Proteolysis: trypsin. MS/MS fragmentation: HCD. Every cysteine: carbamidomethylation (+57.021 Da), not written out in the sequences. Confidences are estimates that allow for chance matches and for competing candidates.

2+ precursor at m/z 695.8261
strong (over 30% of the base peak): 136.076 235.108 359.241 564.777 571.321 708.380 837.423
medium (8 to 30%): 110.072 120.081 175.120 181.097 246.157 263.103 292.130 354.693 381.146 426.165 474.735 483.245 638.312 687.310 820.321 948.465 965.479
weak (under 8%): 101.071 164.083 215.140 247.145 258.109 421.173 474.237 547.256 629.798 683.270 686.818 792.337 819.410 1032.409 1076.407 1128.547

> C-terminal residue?
Arginine [R].

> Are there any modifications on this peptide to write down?
Reportable modification: yes; deamidation on N1.

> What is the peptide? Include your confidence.
N(deam)FYQEHPDLAR, probability 0.99

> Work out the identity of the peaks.
175.12	y1
246.16	y2
359.24	y3
571.32	y5
708.38	y6
354.69	y6²⁺
837.42	y7
965.48	y8
483.25	y8²⁺
1128.55	y9
564.78	y9²⁺
638.31	y10²⁺
263.10	b2
426.17	b3
683.27	b5
820.32	b6
1032.41	b8
819.41	y7-H2O
474.24	y8-H2O²⁺
474.74	y8-NH3²⁺
629.80	y10-NH3²⁺
235.11	a2
792.34	a6
686.82	parent-H2O²⁺
687.31	parent-NH3²⁺
258.11	int(QE)
292.13	int(YQ)
421.17	int(YQE)
101.07	immonium Q
110.07	immonium H
120.08	immonium F
136.08	immonium Y

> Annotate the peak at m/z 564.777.
The peak at m/z 564.777 belongs to y9²⁺, i.e. the last 9 residues (YQEHPDLAR), charge 2+.

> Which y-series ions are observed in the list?
y1, y2, y3, y5, y6, y7, y8, y9 and y10.

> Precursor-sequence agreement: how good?
The calculated m/z comes out at 695.8229, for an error of +4.5 ppm.